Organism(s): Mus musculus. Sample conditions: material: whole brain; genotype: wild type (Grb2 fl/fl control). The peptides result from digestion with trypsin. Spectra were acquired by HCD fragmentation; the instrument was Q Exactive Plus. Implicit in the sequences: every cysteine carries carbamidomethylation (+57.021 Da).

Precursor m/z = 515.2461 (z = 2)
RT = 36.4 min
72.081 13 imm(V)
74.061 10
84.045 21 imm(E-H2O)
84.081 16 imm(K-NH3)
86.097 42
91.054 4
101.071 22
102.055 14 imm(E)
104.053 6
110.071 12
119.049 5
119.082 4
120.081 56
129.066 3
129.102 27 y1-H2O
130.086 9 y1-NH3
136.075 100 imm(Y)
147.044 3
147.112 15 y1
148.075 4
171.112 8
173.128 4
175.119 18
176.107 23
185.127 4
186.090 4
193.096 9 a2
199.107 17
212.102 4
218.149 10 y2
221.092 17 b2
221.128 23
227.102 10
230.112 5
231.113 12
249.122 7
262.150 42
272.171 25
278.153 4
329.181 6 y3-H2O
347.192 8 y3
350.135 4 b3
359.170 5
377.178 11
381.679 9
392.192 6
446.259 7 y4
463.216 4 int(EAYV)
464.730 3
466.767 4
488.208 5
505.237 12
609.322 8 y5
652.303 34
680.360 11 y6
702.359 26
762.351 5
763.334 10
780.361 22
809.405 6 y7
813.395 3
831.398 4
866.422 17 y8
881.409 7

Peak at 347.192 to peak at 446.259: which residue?
Taking the difference yields 99.067, in agreement with valine (V), residue mass 99.068.

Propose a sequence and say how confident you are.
{"YGEAYVEAK": 0.99}

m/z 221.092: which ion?
What appears at m/z 221.092 is b2, namely the first 2 residues (YG), charge 1+.

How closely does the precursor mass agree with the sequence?
theoretical_mz=515.2480; error=-3.7 ppm.

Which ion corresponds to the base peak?
The m/z 136.075 peak is imm(Y), meaning the immonium ion of tyrosine.